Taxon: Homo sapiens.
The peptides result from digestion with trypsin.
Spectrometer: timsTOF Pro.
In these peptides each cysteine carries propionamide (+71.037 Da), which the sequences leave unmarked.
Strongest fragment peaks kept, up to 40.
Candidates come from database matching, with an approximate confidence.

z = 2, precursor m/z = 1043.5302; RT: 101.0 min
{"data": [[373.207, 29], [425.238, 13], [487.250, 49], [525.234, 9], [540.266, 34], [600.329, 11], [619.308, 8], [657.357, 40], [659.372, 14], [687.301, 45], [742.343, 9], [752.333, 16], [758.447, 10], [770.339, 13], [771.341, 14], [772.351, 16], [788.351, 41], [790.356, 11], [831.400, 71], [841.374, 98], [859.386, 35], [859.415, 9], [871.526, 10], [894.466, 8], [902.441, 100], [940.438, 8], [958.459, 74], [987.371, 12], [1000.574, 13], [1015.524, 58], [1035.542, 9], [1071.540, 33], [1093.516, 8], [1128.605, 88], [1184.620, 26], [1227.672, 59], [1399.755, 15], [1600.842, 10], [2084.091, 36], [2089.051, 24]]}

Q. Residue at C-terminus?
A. K = lysine.

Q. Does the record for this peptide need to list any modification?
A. Yes. Modification entry: cyclisation to pyroglutamate on the N-terminus and oxidation on M6.

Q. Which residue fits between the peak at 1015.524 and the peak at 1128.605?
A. A gap of 113.081 fits leucine or isoleucine (L/I), residue mass 113.084.

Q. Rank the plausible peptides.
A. [Gln->pyro-Glu]-QSILDM[Oxidation]TAVLLACGINPEK
Confidence: confident
Next best: none in contention

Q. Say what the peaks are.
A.
y3	373.207
b4	425.238
y4	487.250
b5	540.266
y5	600.329
y6	657.357
b6	687.301
b7-H2O	770.339
b7	788.351
y7	831.400
b8-H2O	841.374
b8	859.386
y8	902.441
b9-H2O	940.438
b9	958.459
y9	1015.524
b10	1071.540
y10	1128.605
b11	1184.620
y11	1227.672
y13	1399.755

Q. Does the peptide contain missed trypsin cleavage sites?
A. None were missed.

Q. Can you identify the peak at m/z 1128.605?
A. The signal at m/z 1128.605 is annotated y10: the last 10 residues (LLACGINPEK), charge 1+.